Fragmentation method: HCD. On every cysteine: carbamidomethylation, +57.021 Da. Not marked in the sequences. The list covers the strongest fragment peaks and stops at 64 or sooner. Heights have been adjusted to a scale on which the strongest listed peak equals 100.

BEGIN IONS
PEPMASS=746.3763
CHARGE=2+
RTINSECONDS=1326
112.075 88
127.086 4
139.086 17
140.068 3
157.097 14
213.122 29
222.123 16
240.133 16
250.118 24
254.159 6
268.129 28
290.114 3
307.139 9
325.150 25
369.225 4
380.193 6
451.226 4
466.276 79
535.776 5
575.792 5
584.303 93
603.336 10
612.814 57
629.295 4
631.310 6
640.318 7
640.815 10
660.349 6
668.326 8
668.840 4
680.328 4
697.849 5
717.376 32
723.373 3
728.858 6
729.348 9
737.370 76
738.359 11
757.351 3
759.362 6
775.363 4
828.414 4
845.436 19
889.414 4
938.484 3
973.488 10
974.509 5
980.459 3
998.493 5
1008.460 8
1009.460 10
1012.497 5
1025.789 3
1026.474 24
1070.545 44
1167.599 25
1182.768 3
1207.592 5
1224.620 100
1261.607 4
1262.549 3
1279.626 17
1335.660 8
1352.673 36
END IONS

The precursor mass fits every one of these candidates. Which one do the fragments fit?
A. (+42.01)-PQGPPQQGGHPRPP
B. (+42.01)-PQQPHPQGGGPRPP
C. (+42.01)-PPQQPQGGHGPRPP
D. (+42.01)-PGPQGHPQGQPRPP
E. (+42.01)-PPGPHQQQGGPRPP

(+42.01)-PQGPPQQGGHPRPP (A).

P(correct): 99%
Fragment ions:
ion	m/z
y2+	213.122
y3+	369.225
y4+	466.276
y5+	603.336
y7+	717.376
y8+	845.436
y9+	973.488
y10+	1070.545
y10++	535.776
y11+	1167.599
y11++	584.303
y12+	1224.620
y12++	612.814
y13+	1352.673
b1+	140.068
b2+	268.129
b3+	325.150
b9+	889.414
b10+	1026.474
b12+	1279.626
b12++	640.318
y8-NH3+	828.414
y11-NH3++	575.792
y12-NH3+	1207.592
y13-NH3+	1335.660
y13-NH3++	668.326
b2-H2O+	250.118
b3-H2O+	307.139
b10-H2O+	1008.460
b12-H2O+	1261.607
b12-H2O++	631.310
b13-NH3++	680.328
a1+	112.075
a2+	240.133
precursor-H2O++	737.370
internal PR	254.159
internal QGPP	380.193
internal PPQQ	451.226
b12++ iso1	640.815
b10-H2O+ iso1	1009.460